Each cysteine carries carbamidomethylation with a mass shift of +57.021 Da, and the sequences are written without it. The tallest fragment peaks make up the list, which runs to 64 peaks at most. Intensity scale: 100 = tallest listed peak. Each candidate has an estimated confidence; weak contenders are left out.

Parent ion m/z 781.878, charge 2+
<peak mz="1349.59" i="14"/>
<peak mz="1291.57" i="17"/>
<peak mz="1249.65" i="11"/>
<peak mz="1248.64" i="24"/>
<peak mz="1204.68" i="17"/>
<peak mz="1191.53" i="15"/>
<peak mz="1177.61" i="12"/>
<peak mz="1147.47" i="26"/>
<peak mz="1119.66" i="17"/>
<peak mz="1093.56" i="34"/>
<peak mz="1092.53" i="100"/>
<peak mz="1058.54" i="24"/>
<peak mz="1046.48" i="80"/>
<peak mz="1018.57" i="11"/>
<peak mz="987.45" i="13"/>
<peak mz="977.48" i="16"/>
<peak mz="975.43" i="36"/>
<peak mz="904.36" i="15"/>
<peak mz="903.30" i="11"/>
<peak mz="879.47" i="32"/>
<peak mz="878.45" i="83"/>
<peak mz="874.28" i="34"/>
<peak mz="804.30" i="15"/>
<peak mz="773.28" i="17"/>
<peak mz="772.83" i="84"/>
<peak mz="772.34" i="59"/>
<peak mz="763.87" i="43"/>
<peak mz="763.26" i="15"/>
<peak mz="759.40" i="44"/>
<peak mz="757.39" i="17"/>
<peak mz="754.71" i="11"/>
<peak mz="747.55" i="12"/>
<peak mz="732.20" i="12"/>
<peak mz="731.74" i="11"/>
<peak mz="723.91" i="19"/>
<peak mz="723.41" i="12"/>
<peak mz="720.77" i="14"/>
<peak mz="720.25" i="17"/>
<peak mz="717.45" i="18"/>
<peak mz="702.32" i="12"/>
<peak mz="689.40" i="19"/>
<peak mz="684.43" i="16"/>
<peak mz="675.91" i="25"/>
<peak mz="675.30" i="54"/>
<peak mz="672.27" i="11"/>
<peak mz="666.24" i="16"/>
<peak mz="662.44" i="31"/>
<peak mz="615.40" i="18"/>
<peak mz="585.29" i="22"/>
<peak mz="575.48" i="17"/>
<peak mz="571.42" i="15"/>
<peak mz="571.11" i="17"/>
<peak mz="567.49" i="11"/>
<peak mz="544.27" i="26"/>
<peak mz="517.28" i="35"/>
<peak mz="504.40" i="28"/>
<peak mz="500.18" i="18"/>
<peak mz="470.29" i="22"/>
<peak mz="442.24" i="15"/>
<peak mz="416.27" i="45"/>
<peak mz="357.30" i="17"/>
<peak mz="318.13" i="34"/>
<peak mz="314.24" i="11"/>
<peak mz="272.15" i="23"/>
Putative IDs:
1. GVFNVATDGSAQGSPR | 0.99
Modifications: none | Theoretical neutral mass: 1561.7485 Da | Intensity explained: 34% | Bonds covered: 10 of 15 | Precursor neutral mass: 1561.741 Da
Matched peaks: [(272.15, "y2"), (416.27, "y4"), (500.18, "b5-17"), (517.28, "b5"), (544.27, "y5"), (615.40, "y6"), (672.27, "b7-17"), (689.40, "b7"), (702.32, "y7"), (759.40, "y8"), (772.83, "parent-18^2+"), (804.30, "b8"), (874.28, "y9"), (975.43, "y10"), (1046.48, "y11"), (1147.47, "b12"), (1204.68, "b13"), (1291.57, "b14")]

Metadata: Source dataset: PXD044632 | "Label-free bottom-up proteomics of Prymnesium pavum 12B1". This one is from Prymnesium parvum. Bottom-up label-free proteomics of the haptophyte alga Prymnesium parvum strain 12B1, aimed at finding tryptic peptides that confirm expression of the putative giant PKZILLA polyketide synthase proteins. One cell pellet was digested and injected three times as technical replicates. Experimental condition: strain: 12B1; material: lyophilized cell pellet; extract: tryptic peptides (urea/SDS lysate). Enzyme: trypsin. Mass spectrometer Orbitrap Fusion, fragmentation CID. MS2 resolution: low (0.5 m/z tolerance).